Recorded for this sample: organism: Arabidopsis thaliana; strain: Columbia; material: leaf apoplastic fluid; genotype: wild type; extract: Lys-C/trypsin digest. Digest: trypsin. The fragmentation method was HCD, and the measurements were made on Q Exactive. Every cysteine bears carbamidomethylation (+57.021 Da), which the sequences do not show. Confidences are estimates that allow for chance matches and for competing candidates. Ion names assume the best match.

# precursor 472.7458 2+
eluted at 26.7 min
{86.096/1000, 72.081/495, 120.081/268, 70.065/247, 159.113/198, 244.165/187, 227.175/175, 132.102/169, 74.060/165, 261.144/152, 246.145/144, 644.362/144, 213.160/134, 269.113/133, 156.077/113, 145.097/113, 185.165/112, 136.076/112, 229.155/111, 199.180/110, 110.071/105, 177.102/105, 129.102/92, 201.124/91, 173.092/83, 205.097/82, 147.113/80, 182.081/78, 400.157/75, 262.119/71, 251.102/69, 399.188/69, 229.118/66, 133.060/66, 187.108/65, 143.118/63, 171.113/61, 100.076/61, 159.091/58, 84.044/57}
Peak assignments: {"147.113": "y1+", "244.165": "y2+", "173.092": "b2+", "129.102": "y1-H2O+", "145.097": "a2+", "70.065": "immonium P", "72.081": "immonium V", "74.060": "immonium T", "159.091": "immonium W"}
Top hit: ATGDVAWPK, 90%
Modifications: none | Molecular formula: C43H65N11O13 | Monoisotopic mass: 943.4763 Da | Precursor error: +0.8 ppm | Intensity explained: 26% | Backbone bonds with an ion: 3 of 8 | Protein: (thale cress) hypothetical protein (At1g21670, A0A178WNC1) | Position in protein: 658-666 | Stretches of unproven order: A1-T2, G3-W7